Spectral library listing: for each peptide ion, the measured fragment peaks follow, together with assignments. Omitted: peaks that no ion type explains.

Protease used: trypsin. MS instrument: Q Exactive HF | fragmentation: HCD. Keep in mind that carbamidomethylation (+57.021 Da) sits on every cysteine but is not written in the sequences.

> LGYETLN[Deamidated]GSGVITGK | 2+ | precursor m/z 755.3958
129.102 8 y1-H2O
136.076 100 immonium Y
147.113 15 y1
187.144 22 internal TL-CO
204.134 20 y2
215.138 16 internal TL
221.092 8 internal GY
265.116 5 internal YE-CO
293.112 20 internal YE
305.182 39 y3
334.175 20 b3
350.134 7 internal GYE
418.264 27 y4
435.224 6 a4
463.215 18 b4
546.253 17 b5-H2O
574.352 6 y6
718.408 40 y8
833.434 61 y9
946.523 38 y10
1047.570 50 y11
1176.598 17 y12
1396.673 8 y14
How sure: 0.99

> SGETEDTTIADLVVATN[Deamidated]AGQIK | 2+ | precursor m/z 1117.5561
215.140 6 internal TI
260.198 5 y2
274.102 7 b3
346.123 9 internal TED
357.139 5 b4-H2O
375.150 15 b4
445.275 26 y4
486.181 8 b5-H2O
504.193 15 b5
516.313 57 y5
601.212 5 b6-H2O
619.221 7 b6
631.341 36 y6
702.255 6 b7-H2O
720.268 18 b7
732.388 38 y7
821.314 7 b8
902.498 51 y9
916.399 27 b9-H2O
934.402 8 b9
1001.564 29 y10
1114.645 9 y11
1120.465 15 b11
1229.674 33 y12
1233.556 5 b12
1300.706 100 y13
1514.841 18 y15
How sure: 0.99